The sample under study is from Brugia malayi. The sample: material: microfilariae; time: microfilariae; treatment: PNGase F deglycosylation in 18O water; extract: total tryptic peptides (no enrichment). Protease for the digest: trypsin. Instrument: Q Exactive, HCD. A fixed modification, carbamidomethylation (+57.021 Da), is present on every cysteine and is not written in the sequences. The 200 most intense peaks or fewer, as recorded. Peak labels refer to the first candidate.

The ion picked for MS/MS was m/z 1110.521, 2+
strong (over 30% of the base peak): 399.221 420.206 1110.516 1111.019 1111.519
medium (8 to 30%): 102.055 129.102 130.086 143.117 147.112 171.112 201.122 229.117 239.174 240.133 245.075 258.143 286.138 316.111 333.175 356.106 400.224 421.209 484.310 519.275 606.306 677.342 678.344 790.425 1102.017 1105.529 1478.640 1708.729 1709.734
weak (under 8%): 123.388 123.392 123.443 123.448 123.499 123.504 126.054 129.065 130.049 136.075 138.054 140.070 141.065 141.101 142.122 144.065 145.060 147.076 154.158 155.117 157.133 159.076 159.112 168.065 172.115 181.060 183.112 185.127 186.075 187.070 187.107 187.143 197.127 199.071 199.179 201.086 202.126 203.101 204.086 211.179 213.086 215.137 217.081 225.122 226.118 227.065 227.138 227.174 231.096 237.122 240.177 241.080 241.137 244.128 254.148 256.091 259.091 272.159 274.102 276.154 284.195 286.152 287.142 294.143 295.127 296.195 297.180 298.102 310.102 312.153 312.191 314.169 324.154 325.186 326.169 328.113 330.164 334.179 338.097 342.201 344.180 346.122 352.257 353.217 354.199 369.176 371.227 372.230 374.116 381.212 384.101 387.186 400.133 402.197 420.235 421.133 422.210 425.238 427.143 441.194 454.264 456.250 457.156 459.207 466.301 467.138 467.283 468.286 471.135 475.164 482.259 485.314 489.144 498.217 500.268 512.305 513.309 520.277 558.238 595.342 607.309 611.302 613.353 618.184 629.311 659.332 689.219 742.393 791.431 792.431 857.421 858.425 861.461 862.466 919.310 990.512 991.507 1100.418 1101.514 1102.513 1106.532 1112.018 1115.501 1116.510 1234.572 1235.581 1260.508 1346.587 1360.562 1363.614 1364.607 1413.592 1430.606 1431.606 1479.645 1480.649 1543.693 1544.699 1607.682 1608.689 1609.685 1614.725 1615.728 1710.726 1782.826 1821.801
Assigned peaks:
147.112 y1 +K
276.154 y2 +E
333.175 y3 +G
420.206 y4 +S
519.275 y5 +V
606.306 y6 +S
677.342 y7 +A
790.425 y8 +I
861.461 y9 +A
990.512 y10 +E
1105.529 y11 +D
1234.572 y12 +E
1363.614 y13 +E
1478.640 y14 +D
1607.682 y15 +E
1708.729 y16 +T
1821.801 y17 +I
171.112 b2 +LG
284.195 b3 +L
399.221 b4 +D
512.305 b5 +I
613.353 b6 +T
742.393 b7 +E
857.421 b8 +D
1115.501 b10 +EE
1430.606 b13 +DEA
1543.693 b14 +I
1614.725 b15 +A
129.102 y1-H2O
130.086 y1-NH3
258.143 y2-H2O
402.197 y4-H2O
659.332 y7-H2O
1346.587 y13-NH3
381.212 b4-H2O
595.342 b6-H2O
1782.826 b17-H2O
143.117 a2
371.227 a4
484.310 a5
1101.514 parent-H2O 2+
1110.516 parent 2+
141.065 AS-H2O internal
145.060 SG internal
157.133 AI-CO internal
159.076 AS internal
159.112 SV-CO internal
185.127 AI internal
187.070 GE internal
187.107 SV internal
187.143 IT-CO internal
197.127 IT-H2O internal
201.086 EA internal
201.122 LD-CO internal
203.101 TE-CO internal
213.086 TE-H2O internal
215.137 IT internal
217.081 ED-CO internal
226.118 VSG-H2O internal
227.065 ED-H2O internal
229.117 LD internal
231.096 TE internal
241.080 EE-H2O internal
244.128 VSG internal
245.075 ED internal
254.148 IAS-H2O internal
256.091 SGE-H2O internal
259.091 EE internal
272.159 IAS internal
274.102 SGE internal
286.138 GLD internal
298.102 DEA-H2O internal
312.153 DIT-H2O internal
314.169 EAI internal
316.111 DEA internal
326.169 ITE-H2O internal
328.113 TED-H2O internal
330.164 DIT internal
342.201 LDI internal
344.180 ITE internal
346.122 TED internal
356.106 EDE-H2O internal
374.116 EDE internal
459.207 DITE internal
475.164 TEDE internal
489.144 DEED internal
102.055 imm. E
172.115 b2 13C
202.126 LD-CO internal 13C
287.142 GLD internal 13C
334.179 y3 13C
372.230 a4 13C
400.224 b4 13C
421.209 y4 13C
422.210 y4 13C2
485.314 a5 13C
513.309 b5 13C
520.277 y5 13C
607.309 y6 13C
678.344 y7 13C
791.431 y8 13C
792.431 y8 13C2
858.425 b8 13C
862.466 y9 13C
991.507 y10 13C
1102.017 parent-H2O 2+ 13C
1102.513 parent-H2O 2+ 13C2
1106.532 y11 13C
1111.019 parent 2+ 13C
1111.519 parent 2+ 13C2
1112.018 parent 2+ 13C3
1116.510 b10 13C
1235.581 y12 13C
1364.607 y13 13C
1431.606 b13 13C
1479.645 y14 13C
1480.649 y14 13C2
1544.699 b14 13C
1608.689 y15 13C
1609.685 y15 13C2
1615.728 b15 13C
1709.734 y16 13C
1710.726 y16 13C2
Call: LGLDITEDEEDEAIASVSGEK (high, 99%)
Modifications: none | Theoretical neutral mass: 2219.0329 Da | Bond coverage: 19 of 20 | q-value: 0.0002 | Protein: Heat shock protein 90 (bma-hsp-90, A0A0H5S7Y7) | Location: 676-696 | Organism: Brugia malayi